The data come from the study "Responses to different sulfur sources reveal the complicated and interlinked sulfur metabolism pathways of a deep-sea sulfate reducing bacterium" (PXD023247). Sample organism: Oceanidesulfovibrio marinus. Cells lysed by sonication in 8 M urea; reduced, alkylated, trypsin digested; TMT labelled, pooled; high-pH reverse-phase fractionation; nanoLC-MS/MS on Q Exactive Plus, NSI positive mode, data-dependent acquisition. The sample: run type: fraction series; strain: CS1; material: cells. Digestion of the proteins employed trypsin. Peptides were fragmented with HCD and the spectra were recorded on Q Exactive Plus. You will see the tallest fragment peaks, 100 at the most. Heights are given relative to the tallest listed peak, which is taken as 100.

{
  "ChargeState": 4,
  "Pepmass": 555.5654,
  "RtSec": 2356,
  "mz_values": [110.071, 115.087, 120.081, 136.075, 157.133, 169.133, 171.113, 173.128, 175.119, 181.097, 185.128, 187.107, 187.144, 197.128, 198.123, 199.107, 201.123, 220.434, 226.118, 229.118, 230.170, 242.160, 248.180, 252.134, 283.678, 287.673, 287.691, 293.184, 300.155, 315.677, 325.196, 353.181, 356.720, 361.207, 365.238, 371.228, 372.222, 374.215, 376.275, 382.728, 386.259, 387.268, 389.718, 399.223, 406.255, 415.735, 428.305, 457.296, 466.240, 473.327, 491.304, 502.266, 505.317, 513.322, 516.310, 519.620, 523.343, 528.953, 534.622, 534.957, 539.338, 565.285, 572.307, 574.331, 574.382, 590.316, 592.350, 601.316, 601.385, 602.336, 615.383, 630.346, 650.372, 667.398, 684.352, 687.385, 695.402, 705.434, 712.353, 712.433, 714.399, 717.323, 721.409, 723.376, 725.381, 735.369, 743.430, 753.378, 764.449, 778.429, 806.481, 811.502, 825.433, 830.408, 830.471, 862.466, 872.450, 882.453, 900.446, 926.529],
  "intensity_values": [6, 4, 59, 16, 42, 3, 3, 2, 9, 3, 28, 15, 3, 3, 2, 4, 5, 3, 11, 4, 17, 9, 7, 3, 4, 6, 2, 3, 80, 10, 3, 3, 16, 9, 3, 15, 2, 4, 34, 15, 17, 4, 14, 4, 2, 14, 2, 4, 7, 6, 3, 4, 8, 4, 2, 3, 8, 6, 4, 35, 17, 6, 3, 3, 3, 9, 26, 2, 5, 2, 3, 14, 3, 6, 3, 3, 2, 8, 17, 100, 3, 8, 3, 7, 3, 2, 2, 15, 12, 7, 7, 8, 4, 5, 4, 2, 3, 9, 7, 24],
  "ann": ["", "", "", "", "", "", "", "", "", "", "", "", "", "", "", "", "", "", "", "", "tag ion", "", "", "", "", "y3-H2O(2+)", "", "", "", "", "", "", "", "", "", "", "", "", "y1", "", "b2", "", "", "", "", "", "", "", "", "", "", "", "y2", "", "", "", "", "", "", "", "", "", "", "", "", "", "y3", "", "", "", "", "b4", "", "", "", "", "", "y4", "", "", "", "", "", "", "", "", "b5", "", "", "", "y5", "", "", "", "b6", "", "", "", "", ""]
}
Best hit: [+229.1629]-GVPM[+15.9949]ISPTATNVTISEK[+229.1629], 90%
Calculated monoisotopic mass: 2218.2285 Da; Error: +1.8 ppm; Intensity explained: 14%